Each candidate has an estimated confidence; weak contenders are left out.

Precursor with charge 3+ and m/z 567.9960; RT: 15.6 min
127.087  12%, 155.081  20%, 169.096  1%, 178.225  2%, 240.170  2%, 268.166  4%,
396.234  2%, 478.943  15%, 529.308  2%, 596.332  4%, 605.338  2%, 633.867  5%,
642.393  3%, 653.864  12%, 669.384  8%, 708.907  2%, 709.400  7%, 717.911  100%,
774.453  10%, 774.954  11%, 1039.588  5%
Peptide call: GPLPAARPAGATLERPK (confidence 90%)
Molecular formula: C75H128N24O21
Mass error: -1.4 ppm
Backbone bonds with an ion: 7 of 16
Specificity: one end was not made by the enzyme
Stretches of unproven order: G1-P2, A6-R7, P8-T12, E14-K17
Fragment annotation: 717.911 (y14^2), 155.081 (b2), 478.943 (y14^3), 127.087 (a2), 774.954 (y15^2+i), 774.453 (y15^2), 669.384 (y13^2), 709.400 (y14-17^2), 633.867 (y12^2), 1039.588 (y10), 268.166 (b3), 642.393 (y5), 240.170 (a3), 529.308 (y4), 396.234 (internal-PAAR), 708.907 (y14-18^2), 169.096 (internal-PA)

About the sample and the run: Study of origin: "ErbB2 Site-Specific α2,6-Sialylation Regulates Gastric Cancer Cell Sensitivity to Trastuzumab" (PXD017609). Species sampled: Homo sapiens. Experimental condition: material: ErbB2 immunoprecipitate, gel band. Proteolysis: trypsin. Instrument: Orbitrap Fusion, HCD.